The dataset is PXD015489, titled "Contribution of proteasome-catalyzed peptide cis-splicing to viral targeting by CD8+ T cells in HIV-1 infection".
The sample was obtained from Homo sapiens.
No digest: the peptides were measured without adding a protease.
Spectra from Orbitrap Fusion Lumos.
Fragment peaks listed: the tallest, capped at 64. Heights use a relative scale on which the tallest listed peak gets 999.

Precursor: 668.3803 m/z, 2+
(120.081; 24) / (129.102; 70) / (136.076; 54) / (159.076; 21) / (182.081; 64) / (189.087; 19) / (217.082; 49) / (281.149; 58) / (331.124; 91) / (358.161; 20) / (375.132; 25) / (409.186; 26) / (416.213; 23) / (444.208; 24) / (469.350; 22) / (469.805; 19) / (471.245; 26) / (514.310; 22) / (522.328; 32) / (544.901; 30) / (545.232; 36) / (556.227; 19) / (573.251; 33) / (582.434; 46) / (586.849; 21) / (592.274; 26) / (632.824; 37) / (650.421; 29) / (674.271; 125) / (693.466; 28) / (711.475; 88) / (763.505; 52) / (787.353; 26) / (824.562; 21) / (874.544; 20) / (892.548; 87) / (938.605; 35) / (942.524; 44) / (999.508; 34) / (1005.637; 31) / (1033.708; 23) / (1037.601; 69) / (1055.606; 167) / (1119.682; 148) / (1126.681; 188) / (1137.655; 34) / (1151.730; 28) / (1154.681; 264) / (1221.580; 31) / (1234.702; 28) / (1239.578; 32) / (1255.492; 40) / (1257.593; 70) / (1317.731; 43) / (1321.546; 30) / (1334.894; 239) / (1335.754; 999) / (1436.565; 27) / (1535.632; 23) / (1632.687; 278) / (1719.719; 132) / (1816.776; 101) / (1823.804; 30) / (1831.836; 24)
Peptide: TDNLELKKLVY 99%
Modified residues: none | Calculated mass: 1334.7446 Da | Precursor mass error: +1.1 ppm | Intensity explained: 58% | Residues the ladder does not order: none
Ion assignments: imm(Y) at 136.076; y1+ at 182.081; a2+ at 189.087; b2+ at 217.082; y2+ at 281.149; b3+ at 331.124; a4+ at 416.213; b4+ at 444.208; KKLV internal at 469.350; y4+ at 522.328; b5-NH3+ at 556.227; b5+ at 573.251; y5+ at 650.421; y6+ at 763.505; y7-H2O+ at 874.544; y7+ at 892.548; b8+ at 942.524; y8+ at 1005.637; b9-H2O+ at 1037.601; b9+ at 1055.606; y9+ at 1119.682; a10+ at 1126.681; b10-NH3+ at 1137.655; b10+ at 1154.681; y10+ at 1234.702; p+ at 1335.754